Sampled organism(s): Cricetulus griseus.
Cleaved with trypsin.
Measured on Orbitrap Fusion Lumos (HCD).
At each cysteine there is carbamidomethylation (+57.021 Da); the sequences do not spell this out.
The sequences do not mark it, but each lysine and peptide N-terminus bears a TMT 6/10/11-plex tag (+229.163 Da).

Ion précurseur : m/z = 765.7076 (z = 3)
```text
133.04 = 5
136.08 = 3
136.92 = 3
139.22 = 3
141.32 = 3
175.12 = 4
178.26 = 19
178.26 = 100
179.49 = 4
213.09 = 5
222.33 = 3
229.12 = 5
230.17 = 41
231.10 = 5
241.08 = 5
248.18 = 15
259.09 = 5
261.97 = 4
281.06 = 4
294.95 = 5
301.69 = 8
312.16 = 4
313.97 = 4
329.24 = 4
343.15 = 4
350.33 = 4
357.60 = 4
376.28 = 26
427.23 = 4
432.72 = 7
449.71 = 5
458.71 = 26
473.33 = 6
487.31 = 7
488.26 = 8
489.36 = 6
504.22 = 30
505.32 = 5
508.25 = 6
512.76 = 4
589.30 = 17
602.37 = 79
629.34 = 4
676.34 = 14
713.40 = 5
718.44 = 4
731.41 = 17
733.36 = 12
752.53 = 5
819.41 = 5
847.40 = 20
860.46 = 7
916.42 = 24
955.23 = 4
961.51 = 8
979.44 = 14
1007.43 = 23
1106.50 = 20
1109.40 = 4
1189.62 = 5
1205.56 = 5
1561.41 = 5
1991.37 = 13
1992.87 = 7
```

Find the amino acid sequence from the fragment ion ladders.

Neutral mass 2294.101 Da (precursor m/z 765.7076, 3+).

Take water plus a proton (19.018) as the start and read the y series from the C-terminus:
y1 376.28: +357.26 = K(+229.16)
y2 505.32: +129.04 = E
y3 602.37: +97.05 = P
y4 731.41: +129.04 = E
y5 860.46: +129.05 = E
y6 961.51: +101.05 = T
y8 1189.62: +228.11 = possibly D + L/I, or E + V, or M + P
Difference between MH+ and the last y ion: 1105.49 = a stretch that the mass alone does not identify

b ladder from the N-terminus, baseline proton = 1.007:
b2 488.26: +487.25 = a gap consistent with E + E, after taking off the terminal +229.16
b3 589.30: +101.04 = T
b4 676.34: +87.04 = S
b5 733.36: +57.02 = G
b6 847.40: +114.04 = N
b7 1007.43: +160.03 = C(+57.02)
b8 1106.50: +99.07 = V
b9 1205.56: +99.06 = V

Joining the ladders at b 1205.56 and y 961.51: 129.05 = E

What the steps support is [487.25 Da]TSGNCVVETEEPEK; they leave the rest open.

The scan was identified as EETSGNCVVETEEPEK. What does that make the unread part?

[TMT6plex]-EE weighs 487.248, for the gap of 487.25.
Total: 2294.099 Da calculated, 2294.101 Da from the precursor.

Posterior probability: 99%
Fragment assignments: 133.04 [imm C(cam)] | 230.17 [whole tag] | 301.69 [y3^2+] | 376.28 [y1] | 487.31 [y2-H2O] | 488.26 [b2] | 505.32 [y2] | 589.30 [b3] | 602.37 [y3] | 676.34 [b4] | 713.40 [y4-H2O] | 731.41 [y4] | 733.36 [b5] | 819.41 [a6] | 847.40 [b6] | 860.46 [y5] | 961.51 [y6] | 979.44 [a7] | 1007.43 [b7] | 1106.50 [b8] | 1189.62 [y8] | 1205.56 [b9]